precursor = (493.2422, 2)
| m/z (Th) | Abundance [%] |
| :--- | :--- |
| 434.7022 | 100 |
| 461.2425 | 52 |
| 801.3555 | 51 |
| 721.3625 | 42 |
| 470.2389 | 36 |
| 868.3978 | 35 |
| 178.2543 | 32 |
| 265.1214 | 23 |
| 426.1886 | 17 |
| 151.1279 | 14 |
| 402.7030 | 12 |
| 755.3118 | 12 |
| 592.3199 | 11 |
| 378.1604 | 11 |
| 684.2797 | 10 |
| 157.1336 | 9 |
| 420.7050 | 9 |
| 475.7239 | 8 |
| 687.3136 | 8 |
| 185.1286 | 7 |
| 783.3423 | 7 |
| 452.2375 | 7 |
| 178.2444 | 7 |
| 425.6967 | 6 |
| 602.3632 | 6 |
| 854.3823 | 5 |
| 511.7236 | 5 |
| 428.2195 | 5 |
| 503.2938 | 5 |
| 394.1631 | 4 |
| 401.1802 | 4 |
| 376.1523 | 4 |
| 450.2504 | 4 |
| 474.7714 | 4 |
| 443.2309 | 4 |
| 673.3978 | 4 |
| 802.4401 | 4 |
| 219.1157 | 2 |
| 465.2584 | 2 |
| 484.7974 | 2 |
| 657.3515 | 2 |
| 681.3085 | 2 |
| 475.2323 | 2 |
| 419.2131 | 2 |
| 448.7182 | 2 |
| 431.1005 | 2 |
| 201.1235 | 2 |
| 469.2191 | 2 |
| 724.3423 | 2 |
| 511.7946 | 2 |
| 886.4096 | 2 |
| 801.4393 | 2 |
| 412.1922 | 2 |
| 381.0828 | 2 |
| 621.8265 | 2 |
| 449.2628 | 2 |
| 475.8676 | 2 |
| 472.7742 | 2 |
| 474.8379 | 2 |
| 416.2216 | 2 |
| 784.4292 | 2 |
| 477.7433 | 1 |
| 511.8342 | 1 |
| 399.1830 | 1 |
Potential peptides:
- ALNGHVEM(ox)V, probability 99%
PTMs: oxidation on M8 | Calculated mass: 984.4699 Da | Explained intensity: 61% | Bond coverage: 5 of 8 | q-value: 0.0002 | Source protein: Serine/threonine-protein phosphatase 6 regulatory ankyrin repeat subunit B (ANKRD44, Q8N8A2) | Taxon: Homo sapiens | Neutral mass: 984.470 Da | Stretches of unproven order: A1-L2, G4-V6
Interpreted peaks:
- b8++, 434.7022
- prec-CH4SO++, 461.2425
- y7+, 801.3555
- b7+, 721.3625
- b8+, 868.3978
- y2+, 265.1214
- b8-NH3++, 426.1886
- b6+, 592.3199
- a2+, 157.1336
- y6+, 687.3136
- b2+, 185.1286
- y7-H2O+, 783.3423
- b8-H2O++, 425.6967
- y3+, 394.1631
- y7++, 401.1802
- y3-H2O+, 376.1523
- y8-H2O++, 448.7182
- y2-CH4SO+, 201.1235

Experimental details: Species: Homo sapiens. Sample details: strain: JY cell line. No protease step here; the peptides were measured undigested. For these spectra the fragmentation method was CID.